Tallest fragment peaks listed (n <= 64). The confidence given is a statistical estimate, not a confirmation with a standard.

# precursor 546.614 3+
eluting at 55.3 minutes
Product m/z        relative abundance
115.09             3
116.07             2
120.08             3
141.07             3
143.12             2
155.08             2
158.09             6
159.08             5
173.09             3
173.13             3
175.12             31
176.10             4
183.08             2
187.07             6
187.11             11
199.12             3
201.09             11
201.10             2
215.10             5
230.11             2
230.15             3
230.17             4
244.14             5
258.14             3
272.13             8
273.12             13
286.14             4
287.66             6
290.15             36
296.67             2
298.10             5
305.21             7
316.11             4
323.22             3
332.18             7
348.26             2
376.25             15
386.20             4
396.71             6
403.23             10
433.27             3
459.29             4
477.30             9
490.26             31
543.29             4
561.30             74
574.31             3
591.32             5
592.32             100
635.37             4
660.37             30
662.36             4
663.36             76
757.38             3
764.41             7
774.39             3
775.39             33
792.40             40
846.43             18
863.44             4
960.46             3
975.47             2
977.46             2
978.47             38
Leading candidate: [TMTpro]-ATDAEADVASLN[Deamidated]R, 0.99
Mods: a TMTpro tag on the N-terminus and deamidation on N12
Formula: C61[13C]7H113N17[15N]2O27
Calculated monoisotopic mass: 1636.8229 Da
Explained intensity: 90%
Bond coverage: 12 of 12
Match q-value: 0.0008
Measured neutral mass: 1636.820 Da
Order not fixed by the main ion series: none
Fragment matches: 141.07 -> AS-18 internal, 158.09 -> y_1-17, 159.08 -> AS internal, 173.09 -> AE-28 internal, 175.12 -> y_1, 183.08 -> AE-18 internal, 187.07 -> DA internal, 187.11 -> DV-28 internal, 201.09 -> AE internal, 215.10 -> DV internal, 258.14 -> VAS internal, 272.13 -> y_2-18, 273.12 -> y_2-17, 286.14 -> ADV internal, 290.15 -> y_2, 298.10 -> DAE-18 internal, 305.21 -> intact tag, 316.11 -> DAE internal, 348.26 -> a_1, 376.25 -> b_1, 386.20 -> y_3-17, 403.23 -> y_3, 459.29 -> b_2-18, 477.30 -> b_2, 490.26 -> y_4, 543.29 -> y_5-18, 561.30 -> y_5, 574.31 -> b_3-18, 592.32 -> b_3, 635.37 -> a_4, 660.37 -> y_6, 663.36 -> b_4, 757.38 -> y_7-18, 764.41 -> a_5, 774.39 -> b_5-18, 775.39 -> y_7, 792.40 -> b_5, 846.43 -> y_8, 863.44 -> b_6, 960.46 -> b_7-18, 975.47 -> y_9, 978.47 -> b_7

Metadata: Sampled organism(s): Homo sapiens. The proteins were cleaved with trypsin. Precursors were fragmented using HCD; instrument: Orbitrap Exploris 480.